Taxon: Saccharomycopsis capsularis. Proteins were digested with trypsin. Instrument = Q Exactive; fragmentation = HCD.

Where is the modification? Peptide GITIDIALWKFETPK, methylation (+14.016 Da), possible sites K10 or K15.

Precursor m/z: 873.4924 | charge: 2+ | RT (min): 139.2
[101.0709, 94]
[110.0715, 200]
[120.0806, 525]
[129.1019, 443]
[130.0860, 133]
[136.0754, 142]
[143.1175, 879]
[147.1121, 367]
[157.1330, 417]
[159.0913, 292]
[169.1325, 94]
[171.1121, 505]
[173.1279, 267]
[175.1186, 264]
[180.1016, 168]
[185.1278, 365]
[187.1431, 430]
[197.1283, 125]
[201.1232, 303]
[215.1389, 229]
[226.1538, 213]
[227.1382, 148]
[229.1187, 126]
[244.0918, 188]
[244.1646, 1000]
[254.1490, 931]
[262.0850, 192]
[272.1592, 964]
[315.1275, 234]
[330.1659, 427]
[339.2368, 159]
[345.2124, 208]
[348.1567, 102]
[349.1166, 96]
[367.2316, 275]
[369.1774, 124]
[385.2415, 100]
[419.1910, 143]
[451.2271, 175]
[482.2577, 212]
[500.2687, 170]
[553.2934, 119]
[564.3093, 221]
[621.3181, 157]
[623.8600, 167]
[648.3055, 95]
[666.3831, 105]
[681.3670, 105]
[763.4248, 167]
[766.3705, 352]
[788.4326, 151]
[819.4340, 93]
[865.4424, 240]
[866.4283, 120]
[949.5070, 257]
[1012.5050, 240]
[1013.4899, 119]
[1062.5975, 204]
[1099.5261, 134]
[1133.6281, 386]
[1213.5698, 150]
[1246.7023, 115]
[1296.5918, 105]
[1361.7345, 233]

On the basis of y1 at 147.1121, y3 at 345.2124 and y5 at 621.3181, the site that fits is K10, not K15. The site is K10: GITIDIALWK(me)FETPK.

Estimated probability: 85%
Peaks accounted for: 120.0806 is F immonium, 129.1019 is y1-H2O, 130.0860 is y1-NH3, 143.1175 is a2, 147.1121 is y1, 157.1330 is internal-IA-CO, 159.0913 is W immonium, 171.1121 is b2, 185.1278 is internal-IA, 187.1431 is internal-IT-CO, 197.1283 is internal-IT-H2O, 201.1232 is internal-ID-CO, 215.1389 is internal-IT, 226.1538 is y2-H2O, 227.1382 is y2-NH3, 229.1187 is internal-ID, 244.1646 is y2, 254.1490 is b3-H2O, 272.1592 is b3, 330.1659 is internal-TID, 345.2124 is y3, 367.2316 is b4-H2O, 385.2415 is b4, 482.2577 is b5-H2O, 500.2687 is b5, 621.3181 is y5, 623.8600 is y10++, 666.3831 is b7-H2O, 681.3670 is y11++, 763.4248 is y6, 788.4326 is y13++, 949.5070 is y7, 1062.5975 is y8, 1133.6281 is y9, 1246.7023 is y10, 1361.7345 is y11